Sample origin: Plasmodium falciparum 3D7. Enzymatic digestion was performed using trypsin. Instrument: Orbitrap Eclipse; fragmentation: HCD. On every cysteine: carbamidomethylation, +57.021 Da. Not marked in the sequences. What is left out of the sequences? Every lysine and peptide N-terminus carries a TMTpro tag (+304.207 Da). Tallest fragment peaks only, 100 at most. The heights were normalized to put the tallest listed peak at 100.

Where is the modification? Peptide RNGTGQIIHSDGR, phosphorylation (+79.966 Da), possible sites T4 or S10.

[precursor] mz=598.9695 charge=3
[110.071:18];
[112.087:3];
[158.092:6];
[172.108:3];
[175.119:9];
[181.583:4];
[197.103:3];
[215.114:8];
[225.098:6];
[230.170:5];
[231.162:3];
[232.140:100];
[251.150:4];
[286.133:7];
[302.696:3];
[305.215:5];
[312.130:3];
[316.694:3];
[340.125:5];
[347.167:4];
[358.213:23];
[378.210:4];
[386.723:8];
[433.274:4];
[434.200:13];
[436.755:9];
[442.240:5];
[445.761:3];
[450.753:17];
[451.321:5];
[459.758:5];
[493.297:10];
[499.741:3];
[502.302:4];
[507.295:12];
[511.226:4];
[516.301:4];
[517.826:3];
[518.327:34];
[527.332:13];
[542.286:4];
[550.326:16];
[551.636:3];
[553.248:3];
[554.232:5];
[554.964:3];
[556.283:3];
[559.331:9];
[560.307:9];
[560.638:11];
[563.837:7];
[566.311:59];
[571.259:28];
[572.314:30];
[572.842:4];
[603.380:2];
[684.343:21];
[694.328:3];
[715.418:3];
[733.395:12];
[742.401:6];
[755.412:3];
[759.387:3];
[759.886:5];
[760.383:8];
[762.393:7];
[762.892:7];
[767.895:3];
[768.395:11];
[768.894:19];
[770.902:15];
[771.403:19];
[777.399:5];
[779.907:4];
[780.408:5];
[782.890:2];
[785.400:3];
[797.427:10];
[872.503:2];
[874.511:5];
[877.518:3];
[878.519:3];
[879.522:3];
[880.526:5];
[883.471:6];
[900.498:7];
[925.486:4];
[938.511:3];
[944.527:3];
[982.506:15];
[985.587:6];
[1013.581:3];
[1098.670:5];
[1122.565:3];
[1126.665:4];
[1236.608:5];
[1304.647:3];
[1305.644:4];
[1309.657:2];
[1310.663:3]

Modification at T4 explains y5+ at 571.259, y6+ at 684.343 and y9+ at 982.506; modification at S10 does not. Result: site T4, RNGT[+79.9663]GQIIHSDGR.

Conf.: confident
Peaks accounted for:
175.119,y1+
232.140,y2+
347.167,y3+
434.200,y4+
571.259,y5+
286.133,y5++
684.343,y6+
797.427,y7+
925.486,y8+
982.506,y9+
231.162,b1++
316.694,b3++
499.741,b6++
556.283,b7++
158.092,y1-NH3+
215.114,y2-NH3+
553.248,y5-H2O+
554.232,y5-NH3+
1122.565,y11-H3PO4+
1236.608,y12-H3PO4+
715.418,b4-H3PO4+
358.213,b4-H3PO4++
386.723,b5-H3PO4++
900.498,b6-H3PO4+
450.753,b6-H3PO4++
1013.581,b7-H3PO4+
507.295,b7-H3PO4++
1126.665,b8-H3PO4+
563.837,b8-H3PO4++
733.395,b11-H3PO4++
566.311,precursor-H3PO4+++
197.103,internal-HS-CO
225.098,internal-HS
251.150,internal-IH
340.125,internal-HSD
110.071,imm H
112.087,imm R-NH3
305.215,tag ion